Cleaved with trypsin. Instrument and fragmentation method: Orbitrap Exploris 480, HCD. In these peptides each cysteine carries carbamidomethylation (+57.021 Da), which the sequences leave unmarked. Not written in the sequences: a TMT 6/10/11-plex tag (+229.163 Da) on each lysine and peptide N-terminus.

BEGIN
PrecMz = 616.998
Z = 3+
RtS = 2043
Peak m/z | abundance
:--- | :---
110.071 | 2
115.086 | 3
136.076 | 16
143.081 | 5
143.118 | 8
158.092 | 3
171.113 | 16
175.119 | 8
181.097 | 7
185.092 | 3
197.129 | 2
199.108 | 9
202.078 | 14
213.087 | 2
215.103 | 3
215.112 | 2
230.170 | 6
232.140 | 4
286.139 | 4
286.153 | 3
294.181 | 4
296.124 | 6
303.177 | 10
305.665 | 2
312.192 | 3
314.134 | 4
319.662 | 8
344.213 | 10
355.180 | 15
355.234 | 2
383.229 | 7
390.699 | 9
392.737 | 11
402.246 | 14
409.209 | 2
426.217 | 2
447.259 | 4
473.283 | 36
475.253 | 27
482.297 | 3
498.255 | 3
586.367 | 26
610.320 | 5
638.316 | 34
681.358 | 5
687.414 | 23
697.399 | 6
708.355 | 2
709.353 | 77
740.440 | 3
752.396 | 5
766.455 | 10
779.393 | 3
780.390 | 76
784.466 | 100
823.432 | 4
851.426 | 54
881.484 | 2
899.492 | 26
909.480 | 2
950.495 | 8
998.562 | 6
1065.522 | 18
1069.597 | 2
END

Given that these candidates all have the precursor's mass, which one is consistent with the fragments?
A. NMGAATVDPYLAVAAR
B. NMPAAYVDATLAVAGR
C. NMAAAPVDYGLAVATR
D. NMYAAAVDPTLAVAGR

NMYAAAVDPTLAVAGR, labeled D. How many b and y ions match? 3 for A, 9 for B, 4 for C and 20 for D.

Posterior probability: 0.99
Peak assignments: AA-CO internal at 115.086, imm. Y at 136.076, AA internal at 143.081, AV-CO internal at 143.118, y1-NH3 at 158.092, AV internal at 171.113, y1 at 175.119, PT-H2O internal at 181.097, DP-CO internal at 185.092, PT internal at 199.108, DP internal at 213.087, VD internal at 215.103, y2-NH3 at 215.112, whole tag at 230.170, y2 at 232.140, AVD internal at 286.139, y3-NH3 at 286.153, PTL-H2O internal at 294.181, DPT-H2O internal at 296.124, y3 at 303.177, PTL internal at 312.192, DPT internal at 314.134, b1 at 344.213, LAVA internal at 355.234, PTLA internal at 383.229, y8 2+ at 392.737, y4 at 402.246, a2 at 447.259, y5 at 473.283, b2 at 475.253, PTLAV internal at 482.297, y6 at 586.367, a3 at 610.320, b3 at 638.316, a4 at 681.358, y7 at 687.414, b4 at 709.353, a5 at 752.396, y8-H2O at 766.455, b5 at 780.390, y8 at 784.466, a6 at 823.432, b6 at 851.426, y9-H2O at 881.484, y9 at 899.492, b7 at 950.495, y10 at 998.562, b8 at 1065.522, y11 at 1069.597